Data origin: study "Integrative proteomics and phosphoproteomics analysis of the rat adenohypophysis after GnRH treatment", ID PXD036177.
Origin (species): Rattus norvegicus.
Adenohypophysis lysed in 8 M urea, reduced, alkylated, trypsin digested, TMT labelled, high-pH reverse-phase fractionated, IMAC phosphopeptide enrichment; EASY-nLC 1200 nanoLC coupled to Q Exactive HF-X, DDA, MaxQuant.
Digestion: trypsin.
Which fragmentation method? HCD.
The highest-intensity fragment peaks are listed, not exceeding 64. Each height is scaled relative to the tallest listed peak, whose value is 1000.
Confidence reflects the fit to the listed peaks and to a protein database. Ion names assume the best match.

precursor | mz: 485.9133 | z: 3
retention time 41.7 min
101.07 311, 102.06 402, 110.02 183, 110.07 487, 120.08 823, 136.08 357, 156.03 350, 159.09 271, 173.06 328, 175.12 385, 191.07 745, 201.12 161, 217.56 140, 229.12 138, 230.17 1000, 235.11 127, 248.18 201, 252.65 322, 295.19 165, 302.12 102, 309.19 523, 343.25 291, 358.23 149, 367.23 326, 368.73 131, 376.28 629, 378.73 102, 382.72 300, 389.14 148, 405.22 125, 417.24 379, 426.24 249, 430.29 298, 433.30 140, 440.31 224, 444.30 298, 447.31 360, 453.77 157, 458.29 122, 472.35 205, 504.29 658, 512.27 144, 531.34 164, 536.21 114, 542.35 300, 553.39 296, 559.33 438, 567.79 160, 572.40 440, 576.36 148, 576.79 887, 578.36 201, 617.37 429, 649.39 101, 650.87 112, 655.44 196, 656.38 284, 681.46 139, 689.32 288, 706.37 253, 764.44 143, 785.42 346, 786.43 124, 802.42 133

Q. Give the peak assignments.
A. y2 +DG = 191.07; b1 +[TMT6plex]-H = 367.23; b2 +H = 504.29; b2++ = 252.65; b3 +L = 617.37; b3++ = 309.19; b4 +F = 764.44; b4++ = 382.72; b5++ +S = 426.24; b7++ +WD = 576.79; y2-H2O = 173.06; b5-H2O++ = 417.24; b7-H2O++ = 567.79; internal SWD = 389.14; internal FSWD = 536.21; immonium H = 110.07; immonium F = 120.08; immonium W = 159.09; cleaved tag = 230.17

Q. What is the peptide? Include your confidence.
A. [TMT6plex]-HHLFSWDIDG (prob. 0.99)

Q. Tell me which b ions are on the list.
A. b1, b2, b3, b4, b5 and b7.